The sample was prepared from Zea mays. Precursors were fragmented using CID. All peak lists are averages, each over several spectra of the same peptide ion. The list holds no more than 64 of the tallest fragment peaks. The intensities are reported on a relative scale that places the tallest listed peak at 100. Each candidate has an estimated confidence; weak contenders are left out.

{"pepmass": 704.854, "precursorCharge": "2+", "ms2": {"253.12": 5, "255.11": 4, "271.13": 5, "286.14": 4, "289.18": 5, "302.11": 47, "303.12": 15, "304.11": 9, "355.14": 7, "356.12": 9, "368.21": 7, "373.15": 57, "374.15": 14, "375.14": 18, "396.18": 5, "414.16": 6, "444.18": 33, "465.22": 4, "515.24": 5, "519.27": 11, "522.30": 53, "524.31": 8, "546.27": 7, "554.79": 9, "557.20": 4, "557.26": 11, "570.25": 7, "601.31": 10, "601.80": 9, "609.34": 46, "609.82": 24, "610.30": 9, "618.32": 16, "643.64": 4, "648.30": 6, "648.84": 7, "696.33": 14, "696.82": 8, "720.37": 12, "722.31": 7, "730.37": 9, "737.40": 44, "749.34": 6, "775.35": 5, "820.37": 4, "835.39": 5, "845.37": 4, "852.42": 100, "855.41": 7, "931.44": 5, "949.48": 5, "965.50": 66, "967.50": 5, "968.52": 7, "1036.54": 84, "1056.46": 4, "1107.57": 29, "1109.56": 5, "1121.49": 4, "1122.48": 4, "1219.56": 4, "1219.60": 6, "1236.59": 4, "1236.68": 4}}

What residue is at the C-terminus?
Arginine, written R.

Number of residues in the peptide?
A total of 12 residues.

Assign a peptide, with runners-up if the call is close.
#1 [Acetyl]-MQAAIDQSPHLR, firm, 99%

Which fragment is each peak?
ion	m/z
internal QAA	271.13
b2	302.11
b2 M+1	303.12
b3-18	355.14
b3-17	356.12
b3	373.15
b3 M+1	374.15
b4	444.18
y4	522.30
b5	557.26
y5	609.34
y11(2+)	618.32
p-17(2+)	696.33
y6-17	720.37
y6	737.40
y7-17	835.39
y7	852.42
y8	965.50
y9	1036.54
y10	1107.57
b10	1121.49
b10 M+1	1122.48

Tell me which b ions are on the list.
b2, b3, b4, b5 and b10.

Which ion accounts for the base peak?
m/z: 852.42 | Ion: y7 | Description: the last 7 residues (DQSPHLR), charge 1+

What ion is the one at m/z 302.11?
mz=302.11; ion=b2; description=the first 2 residues (MQ), charge 1+

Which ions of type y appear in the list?
y4, y5, y6, y7, y8, y9, y10 and y11.